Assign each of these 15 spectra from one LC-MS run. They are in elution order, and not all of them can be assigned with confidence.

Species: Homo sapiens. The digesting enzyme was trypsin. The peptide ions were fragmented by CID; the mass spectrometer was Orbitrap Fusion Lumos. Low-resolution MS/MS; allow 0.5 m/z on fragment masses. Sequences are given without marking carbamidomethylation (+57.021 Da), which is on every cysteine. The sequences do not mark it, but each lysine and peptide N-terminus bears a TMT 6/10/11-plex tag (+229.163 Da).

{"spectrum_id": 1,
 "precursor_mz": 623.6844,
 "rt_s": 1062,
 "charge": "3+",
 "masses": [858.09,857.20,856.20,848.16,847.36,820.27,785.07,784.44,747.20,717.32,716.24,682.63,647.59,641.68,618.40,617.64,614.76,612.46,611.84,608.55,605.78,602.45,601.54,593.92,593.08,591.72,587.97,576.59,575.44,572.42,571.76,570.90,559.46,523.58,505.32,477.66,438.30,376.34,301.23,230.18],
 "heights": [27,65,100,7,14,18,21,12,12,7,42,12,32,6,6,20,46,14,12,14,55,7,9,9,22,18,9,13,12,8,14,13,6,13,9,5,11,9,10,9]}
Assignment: AHHAACKEEK at M+1
P(correct): 0.99
Protein's organism: Homo sapiens
Fragment assignments:
b1: 301.23
y1: 376.34
b2: 438.30
y8 3+: 477.66
y2: 505.32
y9 3+: 523.58
b3: 575.44
y5 2+: 576.59
y6 2+: 611.84
y7 2+: 647.59
b8 2+: 682.63
y8 2+: 716.24
b9 2+: 747.20
y9 2+: 784.44

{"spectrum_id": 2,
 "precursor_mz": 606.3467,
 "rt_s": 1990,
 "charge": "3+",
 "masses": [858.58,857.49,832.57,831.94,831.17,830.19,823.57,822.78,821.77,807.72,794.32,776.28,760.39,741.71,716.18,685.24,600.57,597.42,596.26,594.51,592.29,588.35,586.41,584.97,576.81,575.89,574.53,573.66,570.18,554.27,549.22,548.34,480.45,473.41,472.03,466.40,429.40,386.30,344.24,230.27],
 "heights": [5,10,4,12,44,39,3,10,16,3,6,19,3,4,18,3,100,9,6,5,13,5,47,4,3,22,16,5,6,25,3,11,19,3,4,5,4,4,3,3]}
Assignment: RSEKPPAGSICR at M+1
P(correct): 0.99
Protein's organism: Homo sapiens
Fragment assignments:
b1: 386.30
y8 2+: 429.40
b2: 473.41
b4 2+: 480.45
b11 3+: 548.34
y5: 592.29
y11 2+: 716.18
b10 2+: 741.71
y7: 760.39
b11 2+: 821.77
y8: 857.49
y8 isotope: 858.58

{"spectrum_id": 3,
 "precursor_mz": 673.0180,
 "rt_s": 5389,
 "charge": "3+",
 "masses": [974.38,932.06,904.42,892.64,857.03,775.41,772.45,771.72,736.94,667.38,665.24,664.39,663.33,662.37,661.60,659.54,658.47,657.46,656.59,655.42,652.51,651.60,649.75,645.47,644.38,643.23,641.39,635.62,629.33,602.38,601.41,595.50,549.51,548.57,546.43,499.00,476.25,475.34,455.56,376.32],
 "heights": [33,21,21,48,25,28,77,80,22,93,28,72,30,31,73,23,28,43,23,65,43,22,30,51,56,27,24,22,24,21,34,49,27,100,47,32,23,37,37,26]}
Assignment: ASPVNASASVQNWSVNR at M+1
P(correct): 0.25
Lower-ranked matches: ASPVNASASVQ(deam)NWSVNR [0.10]; ASPVN(deam)ASASVQNWSVNR [0.05]; something unlisted [0.60]
The extra dalton could be deamidation or an isotope peak.
Fragment assignments for the first candidate:
b8-H2O 2+: 455.56
y4: 475.34
b9-H2O 2+: 499.00
b10-H2O 2+: 548.57
y5: 661.60
b13 2+: 771.72
y6: 775.41

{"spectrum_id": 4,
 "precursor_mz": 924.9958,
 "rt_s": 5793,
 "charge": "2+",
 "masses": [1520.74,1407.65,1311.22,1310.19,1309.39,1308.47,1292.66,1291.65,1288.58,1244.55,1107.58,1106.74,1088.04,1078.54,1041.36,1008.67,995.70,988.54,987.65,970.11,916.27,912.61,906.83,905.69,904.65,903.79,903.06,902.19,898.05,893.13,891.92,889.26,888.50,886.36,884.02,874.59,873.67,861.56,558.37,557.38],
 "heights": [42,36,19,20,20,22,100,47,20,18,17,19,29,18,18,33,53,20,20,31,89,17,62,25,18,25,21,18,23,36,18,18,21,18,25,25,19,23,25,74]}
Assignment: VLDNAMN(deam)SNVTVVSR
P(correct): 0.30
Lower-ranked matches: something unlisted [0.70]
Fragment assignments:
b3: 557.38
b3 isotope: 558.37
y8: 861.56
b6: 873.67
precursor-H2O 2+: 916.27
b7: 988.54
y10: 1107.58
b10: 1288.58
y12: 1292.66
y13: 1407.65
y14: 1520.74

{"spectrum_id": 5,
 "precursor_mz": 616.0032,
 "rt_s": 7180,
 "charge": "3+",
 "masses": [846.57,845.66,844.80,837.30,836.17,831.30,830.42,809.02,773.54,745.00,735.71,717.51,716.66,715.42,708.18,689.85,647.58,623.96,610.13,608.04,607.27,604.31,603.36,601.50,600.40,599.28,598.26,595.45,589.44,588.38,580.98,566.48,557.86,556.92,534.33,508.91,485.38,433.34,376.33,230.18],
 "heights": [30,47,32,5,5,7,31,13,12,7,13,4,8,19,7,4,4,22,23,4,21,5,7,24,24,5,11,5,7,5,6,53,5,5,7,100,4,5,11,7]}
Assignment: ALADDDFLTVTGK with a sodium ion in place of a proton (+21.982 Da) (unlocalised)
P(correct): 0.90
Protein's organism: Homo sapiens
Fragment assignments:
y1: 376.33
y2: 433.34
b3: 485.38
y3: 534.33
b8 2+: 556.92
y8 2+: 566.48
b9-H2O 2+: 598.26
b4: 600.40
b9 2+: 607.27
precursor-H2O 3+: 610.13
y9 2+: 623.96
b5: 715.42
b12 2+: 735.71
y12 2+: 773.54

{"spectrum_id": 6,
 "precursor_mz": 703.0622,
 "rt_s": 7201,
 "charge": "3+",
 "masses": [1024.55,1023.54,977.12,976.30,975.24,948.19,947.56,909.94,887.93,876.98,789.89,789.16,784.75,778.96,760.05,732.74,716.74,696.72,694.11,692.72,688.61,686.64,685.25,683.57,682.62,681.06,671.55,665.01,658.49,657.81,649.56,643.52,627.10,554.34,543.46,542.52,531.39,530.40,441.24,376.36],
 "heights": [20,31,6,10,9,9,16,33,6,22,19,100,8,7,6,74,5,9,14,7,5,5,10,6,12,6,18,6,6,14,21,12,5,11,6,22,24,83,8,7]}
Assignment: TLYSDTIPEDVLPGK at M+1
P(correct): 0.85
Lower-ranked matches: something unlisted [0.15]
Protein's organism: Homo sapiens
Fragment assignments:
y1: 376.36
y3: 530.40
y3 isotope: 531.39
y8 2+: 542.52
y4: 643.52
y10 2+: 649.56
precursor-H2O 3+: 696.72
b11 2+: 732.74
b12 2+: 789.16
b7: 1023.54
b7 isotope: 1024.55

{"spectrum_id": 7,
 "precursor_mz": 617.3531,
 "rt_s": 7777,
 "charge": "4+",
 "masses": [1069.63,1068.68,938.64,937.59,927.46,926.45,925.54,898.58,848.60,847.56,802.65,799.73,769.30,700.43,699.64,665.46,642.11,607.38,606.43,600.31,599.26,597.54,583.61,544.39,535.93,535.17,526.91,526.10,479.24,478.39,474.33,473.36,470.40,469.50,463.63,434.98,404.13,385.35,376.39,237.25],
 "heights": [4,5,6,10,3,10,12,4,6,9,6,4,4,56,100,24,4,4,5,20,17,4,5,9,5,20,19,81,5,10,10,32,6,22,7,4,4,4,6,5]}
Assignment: VPDVEVSLPSVEVDVQAPK at M+1
P(correct): 0.90
Protein's organism: Homo sapiens
Fragment assignments:
y2 2+: 237.25
y1: 376.39
y2: 473.36
y2 isotope: 474.33
b7 2+: 478.39
b8 2+: 535.17
y3: 544.39
b9 2+: 583.61
y11 2+: 699.64
b5: 769.30
y13 2+: 799.73
b7-H2O: 937.59
b7-H2O isotope: 938.64
b8: 1068.68
b8 isotope: 1069.63

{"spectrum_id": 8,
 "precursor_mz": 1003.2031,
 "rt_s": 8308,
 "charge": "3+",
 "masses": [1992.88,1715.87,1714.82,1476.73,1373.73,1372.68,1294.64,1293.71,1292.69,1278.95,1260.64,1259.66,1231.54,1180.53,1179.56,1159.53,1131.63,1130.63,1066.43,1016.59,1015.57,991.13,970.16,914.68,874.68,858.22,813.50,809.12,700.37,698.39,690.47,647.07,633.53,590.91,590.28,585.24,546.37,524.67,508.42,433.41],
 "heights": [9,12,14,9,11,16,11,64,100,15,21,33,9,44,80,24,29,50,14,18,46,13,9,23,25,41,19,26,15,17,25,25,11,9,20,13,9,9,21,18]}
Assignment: YDLESASAILPSSAIEDPDLGSLGK at M+1
P(correct): 0.99
Protein's organism: Homo sapiens
Fragment assignments:
y2: 433.41
y8 2+ or b2: 508.42
y3: 546.37
b9 2+: 590.28
y4: 633.53
b10 2+: 647.07
y5: 690.47
y15 2+: 858.22
b15 2+: 874.68
y16 2+: 914.68
y8: 1015.57
y8 isotope: 1016.59
b8: 1066.43
y9: 1130.63
y9 isotope: 1131.63
b20 2+: 1159.53
b9: 1179.56
b9 isotope: 1180.53
b22 2+: 1231.54
y10: 1259.66
y10 isotope: 1260.64
b10: 1292.69
b10 isotope: 1293.71
y11: 1372.68
y11 isotope: 1373.73
b12: 1476.73
y15: 1714.82
y15 isotope: 1715.87

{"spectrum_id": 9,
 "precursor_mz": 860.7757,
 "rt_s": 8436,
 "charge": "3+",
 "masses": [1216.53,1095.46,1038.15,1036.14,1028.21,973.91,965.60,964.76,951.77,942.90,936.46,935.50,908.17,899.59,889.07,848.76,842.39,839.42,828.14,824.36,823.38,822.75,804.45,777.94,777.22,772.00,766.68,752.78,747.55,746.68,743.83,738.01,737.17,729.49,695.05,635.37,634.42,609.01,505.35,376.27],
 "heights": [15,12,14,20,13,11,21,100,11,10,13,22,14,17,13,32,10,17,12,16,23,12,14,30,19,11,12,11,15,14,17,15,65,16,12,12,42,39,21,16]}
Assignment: QEFAVAGYEFCISTLEEK at M+1
P(correct): 0.99
Protein's organism: Homo sapiens
Fragment assignments:
y1: 376.27
y2: 505.35
y3 or b3: 634.42
y4-H2O: 729.49
y4: 747.55
b11 2+: 766.68
b5: 804.45
y5: 848.76
b14-H2O 2+: 908.17
y6: 935.50
y6 isotope: 936.46
b15-H2O 2+ or y15-H2O 2+: 964.76
y15 2+ or b15 2+: 973.91
b16 2+ or y16-H2O 2+: 1038.15
b8: 1095.46

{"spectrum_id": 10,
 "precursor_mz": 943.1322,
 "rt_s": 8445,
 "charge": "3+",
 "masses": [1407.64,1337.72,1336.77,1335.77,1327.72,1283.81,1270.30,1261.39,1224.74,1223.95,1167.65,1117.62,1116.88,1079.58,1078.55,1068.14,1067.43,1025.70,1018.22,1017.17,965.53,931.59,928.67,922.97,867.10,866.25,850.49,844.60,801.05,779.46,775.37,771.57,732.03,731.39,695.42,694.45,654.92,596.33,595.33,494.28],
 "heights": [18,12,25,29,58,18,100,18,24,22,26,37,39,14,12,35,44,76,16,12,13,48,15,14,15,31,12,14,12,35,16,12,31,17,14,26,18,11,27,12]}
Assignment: AENVQSCDTQVSSLLDGVVTMTSR at M+1
P(correct): 0.85
Lower-ranked matches: something unlisted [0.15]
Protein's organism: Homo sapiens
Fragment assignments:
y4: 494.28
y5: 595.33
y5 isotope: 596.33
y6: 694.45
y6 isotope: 695.42
b5: 771.57
y8: 850.49
b14-H2O 2+: 866.25
b15 2+: 931.59
y9: 965.53
b18 2+: 1067.43
y10: 1078.55
b19 2+: 1116.88

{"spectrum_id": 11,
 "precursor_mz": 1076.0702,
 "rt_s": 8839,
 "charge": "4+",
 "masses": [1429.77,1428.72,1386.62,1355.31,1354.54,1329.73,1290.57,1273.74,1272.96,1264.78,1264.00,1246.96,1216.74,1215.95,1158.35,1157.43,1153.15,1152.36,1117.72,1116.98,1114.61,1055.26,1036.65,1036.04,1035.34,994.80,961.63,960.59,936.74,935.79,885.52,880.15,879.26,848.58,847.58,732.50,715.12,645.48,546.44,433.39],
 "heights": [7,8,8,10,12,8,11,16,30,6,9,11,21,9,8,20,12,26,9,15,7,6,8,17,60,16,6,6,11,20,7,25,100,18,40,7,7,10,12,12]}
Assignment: MIQTPDADLDVTNIIQADEPTTLTTNALDLN(deam)SVLGK at M+1
P(correct): 0.85
Lower-ranked matches: something unlisted [0.15]
Protein's organism: Homo sapiens
Fragment assignments:
y2: 433.39
y3: 546.44
y4: 645.48
b11 2+: 715.12
y5: 732.50
y6: 847.58
y6 isotope: 848.58
b14 2+: 879.26
b15 2+: 935.79
y7: 960.59
y17 2+: 994.80
b17 2+: 1035.34
y19 2+: 1116.98
y20 2+: 1152.36
b19 2+: 1157.43
y21 2+: 1215.95
y22 2+: 1272.96
b10: 1329.73
b23-H2O 2+: 1354.54
y24 2+: 1386.62
b11: 1428.72
b11 isotope: 1429.77

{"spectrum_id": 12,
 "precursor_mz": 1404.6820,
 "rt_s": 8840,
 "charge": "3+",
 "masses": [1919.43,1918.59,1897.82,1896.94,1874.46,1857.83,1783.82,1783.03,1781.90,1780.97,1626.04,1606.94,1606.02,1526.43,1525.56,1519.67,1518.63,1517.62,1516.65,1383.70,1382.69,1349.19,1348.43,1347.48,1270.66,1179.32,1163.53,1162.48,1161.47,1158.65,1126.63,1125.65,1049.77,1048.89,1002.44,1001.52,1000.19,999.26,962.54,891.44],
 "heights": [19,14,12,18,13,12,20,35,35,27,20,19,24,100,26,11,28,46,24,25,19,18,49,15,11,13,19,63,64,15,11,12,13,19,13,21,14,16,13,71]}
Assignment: WYTSYACPEEPLECVVTDPSTLEQYDLSSLAK at M+2
P(correct): 0.80
Lower-ranked matches: WYTSYACPEEPLECVVTDPSTLEQ(deam)YDLSSLAK at M+1 [0.05]
The extra dalton could be deamidation or an isotope peak.
Protein's organism: Homo sapiens
Fragment assignments for the first candidate:
y14 2+: 891.44
y7: 962.54
y16 2+: 999.26
b6: 1001.52
b6 isotope: 1002.44
y17 2+: 1048.89
y8: 1125.65
b7: 1161.47
y10: 1382.69
b10: 1516.65
y25 2+: 1525.56
y14: 1780.97

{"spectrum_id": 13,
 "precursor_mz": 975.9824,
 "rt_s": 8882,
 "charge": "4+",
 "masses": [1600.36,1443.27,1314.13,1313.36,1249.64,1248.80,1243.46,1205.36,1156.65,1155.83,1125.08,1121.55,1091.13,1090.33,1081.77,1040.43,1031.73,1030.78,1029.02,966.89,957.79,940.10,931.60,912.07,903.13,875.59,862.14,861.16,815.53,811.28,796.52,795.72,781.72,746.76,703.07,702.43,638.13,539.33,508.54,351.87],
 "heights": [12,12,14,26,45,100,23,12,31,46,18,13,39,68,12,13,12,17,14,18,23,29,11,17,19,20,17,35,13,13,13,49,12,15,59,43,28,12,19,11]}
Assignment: KDLAEMQ(deam)EWMTQAEEEYLERDFEYK at M+1
P(correct): 0.80
Lower-ranked matches: KDLAEMQEWMTQAEEEYLERDFEYK at M+2 [0.10]; something unlisted [0.10]
The extra dalton could be deamidation or an isotope peak.
Protein's organism: Homo sapiens
Fragment assignments for the first candidate:
b2 2+: 351.87
b5 2+: 508.54
y2: 539.33
b2: 702.43
b8 2+: 703.07
y9 2+: 746.76
b9 2+: 795.72
y10 2+: 811.28
y4 or b3: 815.53
y11 2+: 875.59
b11 2+: 912.07
y12 2+: 940.10
y14-H2O 2+: 1030.78
y15 2+: 1090.33
b23 3+: 1121.55
y16 2+: 1155.83
b16 2+: 1205.36
y17 2+: 1248.80
y18 2+: 1313.36
y20 2+: 1443.27

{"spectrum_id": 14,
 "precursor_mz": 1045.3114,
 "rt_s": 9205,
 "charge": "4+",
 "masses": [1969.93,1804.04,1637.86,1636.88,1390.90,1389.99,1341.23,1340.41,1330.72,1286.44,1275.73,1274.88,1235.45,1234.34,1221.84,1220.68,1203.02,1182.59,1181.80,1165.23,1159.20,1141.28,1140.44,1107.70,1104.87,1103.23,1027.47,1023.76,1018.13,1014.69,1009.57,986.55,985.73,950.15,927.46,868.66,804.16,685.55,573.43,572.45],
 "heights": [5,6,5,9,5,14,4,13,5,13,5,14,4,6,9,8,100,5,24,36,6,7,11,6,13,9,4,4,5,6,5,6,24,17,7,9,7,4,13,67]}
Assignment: YTLNDTGLLGDDVEYAPLTVSVIVQDEGVDAIPVK at M+1
P(correct): 0.90
Protein's organism: Homo sapiens
Fragment assignments:
y3: 572.45
y3 isotope: 573.43
y4: 685.55
b14 2+: 868.66
b15 2+: 950.15
b16 2+: 985.73
y8-H2O: 1009.57
y8: 1027.47
y19 2+: 1104.87
b8: 1107.70
y20 2+: 1140.44
b31 3+: 1165.23
b20-H2O 2+: 1181.80
b9: 1220.68
y21 2+: 1221.84
b21 2+: 1234.34
b22-H2O 2+: 1274.88
y22 2+: 1286.44
b23 2+: 1340.41
b24 2+: 1389.99
b16: 1969.93

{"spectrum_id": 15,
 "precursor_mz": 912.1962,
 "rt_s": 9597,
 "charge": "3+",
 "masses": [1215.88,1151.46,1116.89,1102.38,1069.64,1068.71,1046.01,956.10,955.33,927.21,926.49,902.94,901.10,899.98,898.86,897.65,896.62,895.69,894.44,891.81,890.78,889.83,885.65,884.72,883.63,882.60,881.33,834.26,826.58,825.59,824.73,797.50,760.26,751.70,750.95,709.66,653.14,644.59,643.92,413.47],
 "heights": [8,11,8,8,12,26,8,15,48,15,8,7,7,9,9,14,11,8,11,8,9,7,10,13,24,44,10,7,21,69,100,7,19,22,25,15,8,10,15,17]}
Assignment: AGASLVQLYTALTFWGPPVVGK at M+1
P(correct): 0.60
Lower-ranked matches: something unlisted [0.40]
Fragment assignments:
y6 2+: 413.47
b11-H2O 2+: 643.92
b11 2+: 653.14
b12 2+: 709.66
y12 2+ or b13-H2O 2+: 750.95
b13 2+: 760.26
b14-H2O 2+: 824.73
y7: 882.60
y7 isotope: 883.63
b15 2+: 926.49
b16 2+: 955.33
y8: 1068.71
y8 isotope: 1069.64
b20 2+: 1151.46